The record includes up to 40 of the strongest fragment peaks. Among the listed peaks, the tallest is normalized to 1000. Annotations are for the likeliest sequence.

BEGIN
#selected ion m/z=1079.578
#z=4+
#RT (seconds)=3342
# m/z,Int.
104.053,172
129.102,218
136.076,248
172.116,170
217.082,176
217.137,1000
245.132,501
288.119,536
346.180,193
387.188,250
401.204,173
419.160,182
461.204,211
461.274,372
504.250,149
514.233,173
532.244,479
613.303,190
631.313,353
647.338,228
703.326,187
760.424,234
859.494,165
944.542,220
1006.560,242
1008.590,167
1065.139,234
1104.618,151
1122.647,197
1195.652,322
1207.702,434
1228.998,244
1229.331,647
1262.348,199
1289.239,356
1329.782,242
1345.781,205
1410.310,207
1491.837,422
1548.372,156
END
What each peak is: [(461.274, "y4"), (647.338, "y6"), (760.424, "y7"), (859.494, "y8"), (1006.560, "y9"), (1329.782, "y12"), (944.542, "y16++"), (1008.590, "y17++"), (1065.139, "y18++"), (1122.647, "y19++"), (1207.702, "y21++"), (1289.239, "y22++"), (1345.781, "y23++"), (1410.310, "y24++"), (1491.837, "y25++"), (1548.372, "y26++"), (1228.998, "y32+++"), (245.132, "b2"), (346.180, "b3"), (461.204, "b4"), (532.244, "b5"), (631.313, "b6"), (129.102, "y1-H2O"), (514.233, "b5-H2O"), (613.303, "b6-H2O"), (217.137, "a2"), (504.250, "a5"), (217.082, "internal-TD"), (288.119, "internal-TDA"), (387.188, "internal-TDAV"), (401.204, "internal-LTDA"), (104.053, "imm. M"), (136.076, "imm. Y"), (1229.331, "y32+++ iso1")]
Proposed sequence: MLTDAVTSDASQIYELYGIDIKPKWFPLLFVLADGKEK
Match probability: 99%
Modified residues: none
Molecular formula: C202H312N44O58S
Share of listed intensity explained: 89%
Bond coverage: 21 of 37
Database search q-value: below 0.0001
Protein's organism: Akkermansia muciniphila

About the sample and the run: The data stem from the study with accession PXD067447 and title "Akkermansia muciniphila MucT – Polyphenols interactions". Origin (species): Akkermansia muciniphila ATCC BAA-835. The sample: strain: MucT (ATCC BAA-835); material: cells; medium: basal medium; treatment: vehicle control; time: 21 h. The digest was prepared with trypsin. For these measurements the instrument was Orbitrap Exploris 480 and fragmentation was done by HCD.